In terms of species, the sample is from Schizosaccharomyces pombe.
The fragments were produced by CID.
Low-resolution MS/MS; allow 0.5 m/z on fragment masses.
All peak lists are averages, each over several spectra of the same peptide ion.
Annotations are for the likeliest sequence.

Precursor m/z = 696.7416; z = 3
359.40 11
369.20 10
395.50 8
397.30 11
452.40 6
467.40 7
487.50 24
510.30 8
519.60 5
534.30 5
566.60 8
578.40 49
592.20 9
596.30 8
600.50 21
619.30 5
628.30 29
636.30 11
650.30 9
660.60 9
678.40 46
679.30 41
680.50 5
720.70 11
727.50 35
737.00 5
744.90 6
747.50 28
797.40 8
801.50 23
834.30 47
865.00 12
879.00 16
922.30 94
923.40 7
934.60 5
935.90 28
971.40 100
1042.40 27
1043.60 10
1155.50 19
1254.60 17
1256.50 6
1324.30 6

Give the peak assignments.
y3 at 359.40; y8(2+) at 467.40; y4 at 487.50; b11(2+) at 578.40; y5 at 600.50; b12(2+) at 628.30; b14(2+) at 744.90; y6 at 747.50; b15(2+) at 801.50; y7 at 834.30; y16(2+) at 879.00; b17(2+) at 922.30; y17(2+) at 935.90; y18(2+) or b18(2+) at 971.40; b10 at 1042.40; b10 iso1 at 1043.60; b11 at 1155.50; b12 at 1254.60

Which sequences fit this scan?
FAIDASNLPLLVSFIQLVK - 0.99